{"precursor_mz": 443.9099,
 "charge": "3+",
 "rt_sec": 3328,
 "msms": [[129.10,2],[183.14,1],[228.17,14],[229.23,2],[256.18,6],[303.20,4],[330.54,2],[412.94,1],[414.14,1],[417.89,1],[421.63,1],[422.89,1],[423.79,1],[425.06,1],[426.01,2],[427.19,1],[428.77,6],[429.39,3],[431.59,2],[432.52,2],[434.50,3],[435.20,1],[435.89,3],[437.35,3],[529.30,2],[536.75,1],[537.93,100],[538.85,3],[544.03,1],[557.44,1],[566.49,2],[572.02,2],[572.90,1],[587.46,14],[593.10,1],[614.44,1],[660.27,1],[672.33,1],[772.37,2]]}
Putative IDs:
#1 (cam)-VVWVEELDKR (confidence 40%)
#2 (cam)-VVWVEEIDKR (confidence 40%)
#3 other (confidence 20%)
Peak assignments, taking the likeliest candidate: y(2) (303.20), y(8)^2 (537.93), y(9)^2 (587.46), b(2) (256.18), y(7)-18^2 (435.89), a(2) (228.17)

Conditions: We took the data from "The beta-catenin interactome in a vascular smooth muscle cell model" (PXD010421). Organism of origin: Rattus norvegicus. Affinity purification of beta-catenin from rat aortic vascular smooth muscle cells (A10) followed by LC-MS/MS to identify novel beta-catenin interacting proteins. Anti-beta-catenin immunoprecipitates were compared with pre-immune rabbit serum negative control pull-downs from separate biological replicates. Experimental condition: strain: A10 (ATCC CRL-1476); material: aortic vascular smooth muscle cells; medium: high glucose DMEM with 10% fetal bovine serum; treatment: rabbit serum control pull-down; extract: immunoprecipitate eluate. Cleaved with trypsin. Precursors were fragmented using CID; instrument: LTQ Orbitrap Elite. Fragment masses are of low resolution, good to about 0.5 m/z.